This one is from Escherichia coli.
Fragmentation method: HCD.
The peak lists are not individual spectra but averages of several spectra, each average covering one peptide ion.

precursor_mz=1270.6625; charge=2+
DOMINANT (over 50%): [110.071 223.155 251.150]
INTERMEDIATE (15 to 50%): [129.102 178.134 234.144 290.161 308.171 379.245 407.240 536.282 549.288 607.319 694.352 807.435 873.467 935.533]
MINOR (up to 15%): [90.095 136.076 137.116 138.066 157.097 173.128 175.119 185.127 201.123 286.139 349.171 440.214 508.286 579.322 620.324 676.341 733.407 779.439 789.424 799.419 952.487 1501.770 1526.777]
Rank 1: HLGVEASLKPTKWDGM[Carbamidomethyl]LASLDSK
Estimated confidence: 0.65
Lower-ranked matches: HLGVEASLKPTK[Carbamidomethyl]WDGMLASLDSK (0.25); HLGVEASLKPTKWD[Carbamidomethyl]GMLASLDSK (0.05)
Positional isomers that this scan does not fully resolve.
Protein match: L-cystine-binding protein TcyJ (tcyJ, P0AEM9)
Position in protein: 77-99
Protein's organism: Escherichia coli
Fragment ions under the best match: 234.144 -> y2; 349.171 -> y3; 549.288 -> y5; 620.324 -> y6; 733.407 -> y7; 251.150 -> b2; 308.171 -> b3; 407.240 -> b4; 536.282 -> b5; 607.319 -> b6; 694.352 -> b7; 807.435 -> b8; 935.533 -> b9; 129.102 -> y1-H2O; 290.161 -> b3-H2O; 676.341 -> b7-H2O; 789.424 -> b8-H2O; 952.487 -> b17-NH3++; 223.155 -> a2; 379.245 -> a4; 508.286 -> a5; 579.322 -> a6; 779.439 -> a8; 157.097 -> int(GV); 173.128 -> int(SL-CO); 185.127 -> int(LA); 201.123 -> int(SL); 286.139 -> int(GVE); 110.071 -> Imm-H